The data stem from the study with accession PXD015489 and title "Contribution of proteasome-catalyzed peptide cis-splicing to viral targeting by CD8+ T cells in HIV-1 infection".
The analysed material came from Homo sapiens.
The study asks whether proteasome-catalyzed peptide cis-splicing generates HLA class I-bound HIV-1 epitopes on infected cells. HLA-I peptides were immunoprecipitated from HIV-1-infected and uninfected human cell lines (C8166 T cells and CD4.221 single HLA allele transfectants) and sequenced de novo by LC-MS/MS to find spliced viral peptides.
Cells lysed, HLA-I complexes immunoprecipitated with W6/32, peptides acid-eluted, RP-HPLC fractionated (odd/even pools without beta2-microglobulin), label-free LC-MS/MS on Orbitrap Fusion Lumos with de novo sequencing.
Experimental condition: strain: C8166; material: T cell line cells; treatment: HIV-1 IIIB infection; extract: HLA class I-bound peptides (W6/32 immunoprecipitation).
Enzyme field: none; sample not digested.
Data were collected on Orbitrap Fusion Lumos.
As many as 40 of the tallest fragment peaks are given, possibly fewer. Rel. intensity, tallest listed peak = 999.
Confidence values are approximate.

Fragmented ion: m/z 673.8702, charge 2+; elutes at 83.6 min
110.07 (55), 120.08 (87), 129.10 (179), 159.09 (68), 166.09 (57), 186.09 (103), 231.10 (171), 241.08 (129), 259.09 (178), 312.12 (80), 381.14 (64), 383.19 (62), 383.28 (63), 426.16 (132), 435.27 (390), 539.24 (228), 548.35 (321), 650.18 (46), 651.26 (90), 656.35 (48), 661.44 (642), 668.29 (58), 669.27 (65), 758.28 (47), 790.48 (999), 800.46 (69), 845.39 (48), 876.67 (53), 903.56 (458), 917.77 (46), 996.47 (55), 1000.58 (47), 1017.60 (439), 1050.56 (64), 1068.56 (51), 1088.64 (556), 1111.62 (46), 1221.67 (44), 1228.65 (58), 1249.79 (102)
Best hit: EEANLELIRLF
Probability correct: 99%
Other contenders: none close
Mods: none
Precursor mass error: +1.2 ppm
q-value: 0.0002
From protein: NF-kappa-B inhibitor zeta (NFKBIZ, Q9BYH8)
Protein positions: 622-632
Measured neutral mass: 1345.726 Da
Fragment matches:
120.08  immonium F
166.09  y1
186.09  int(AN)
231.10  a2
241.08  b2-H2O
259.09  b2
312.12  b3-H2O
383.28  int(LIR)
426.16  b4-H2O
435.27  y3
539.24  b5-H2O
548.35  y4
661.44  y5
668.29  b6-H2O
669.27  b6-NH3
790.48  y6
903.56  y7
1000.58  y8-NH3
1017.60  y8
1050.56  b9-H2O
1068.56  b9
1088.64  y9